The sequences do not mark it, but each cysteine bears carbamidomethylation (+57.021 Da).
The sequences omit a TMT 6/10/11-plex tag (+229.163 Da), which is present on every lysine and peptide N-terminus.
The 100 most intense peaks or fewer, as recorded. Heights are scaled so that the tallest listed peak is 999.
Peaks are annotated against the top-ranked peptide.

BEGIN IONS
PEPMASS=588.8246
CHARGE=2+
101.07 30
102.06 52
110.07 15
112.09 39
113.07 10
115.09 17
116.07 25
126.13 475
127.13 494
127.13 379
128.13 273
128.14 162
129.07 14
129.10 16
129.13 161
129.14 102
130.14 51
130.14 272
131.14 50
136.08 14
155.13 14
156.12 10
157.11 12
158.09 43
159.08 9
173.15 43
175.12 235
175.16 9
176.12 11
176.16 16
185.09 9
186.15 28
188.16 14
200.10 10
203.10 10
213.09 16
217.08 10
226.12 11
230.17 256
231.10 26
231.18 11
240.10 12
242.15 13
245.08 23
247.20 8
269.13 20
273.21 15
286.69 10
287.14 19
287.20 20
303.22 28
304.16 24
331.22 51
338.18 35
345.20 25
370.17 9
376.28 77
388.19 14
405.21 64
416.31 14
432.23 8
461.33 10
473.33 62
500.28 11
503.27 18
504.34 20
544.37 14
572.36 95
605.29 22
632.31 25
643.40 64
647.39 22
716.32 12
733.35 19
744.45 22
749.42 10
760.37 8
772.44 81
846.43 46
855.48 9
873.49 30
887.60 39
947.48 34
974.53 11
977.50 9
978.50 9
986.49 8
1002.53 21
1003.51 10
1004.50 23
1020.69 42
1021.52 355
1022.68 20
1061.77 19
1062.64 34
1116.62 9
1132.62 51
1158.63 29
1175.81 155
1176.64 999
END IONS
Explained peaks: 175.12 y(1), 304.16 y(2), 405.21 y(3), 605.29 y(5), 733.35 y(6), 846.43 y(7), 331.22 b(1), 572.36 b(3), 643.40 b(4), 772.44 b(5), 873.49 b(6), 1002.53 b(7), 157.11 y(1)-H2O, 158.09 y(1)-NH3, 287.14 y(2)-NH3, 388.19 y(3)-NH3, 716.32 y(6)-NH3, 855.48 b(6)-H2O, 303.22 a(1), 416.31 a(2), 544.37 a(3), 744.45 a(5), 1176.64 prec, 101.07 immonium Q, 102.06 immonium E, 112.09 immonium R-NH3, 230.17 intact tag, 126.13 tag reporter, 127.13 tag reporter, 127.13 tag reporter, 128.13 tag reporter, 128.14 tag reporter, 129.13 tag reporter, 129.14 tag reporter, 130.14 tag reporter, 130.14 tag reporter, 131.14 tag reporter, 176.12 y(1) 13C, 231.18 intact tag 13C
Potential peptides:
  TLQAETER [confident]
Modified residues: only the fixed ones | Error: -0.2 ppm | Intensity explained: 74% | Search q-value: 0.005 | Species: Cupriavidus necator | Order taken from the database: none

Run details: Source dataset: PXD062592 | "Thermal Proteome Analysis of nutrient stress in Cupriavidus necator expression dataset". Sample from Cupriavidus necator H16. Recorded for this sample: strain: H16; material: cells. Proteolysis was carried out with trypsin. Tandem mass spectra were obtained on Q Exactive. Multiply charged fragments may be listed at their singly charged m/z, since the data were charge-deconvoluted.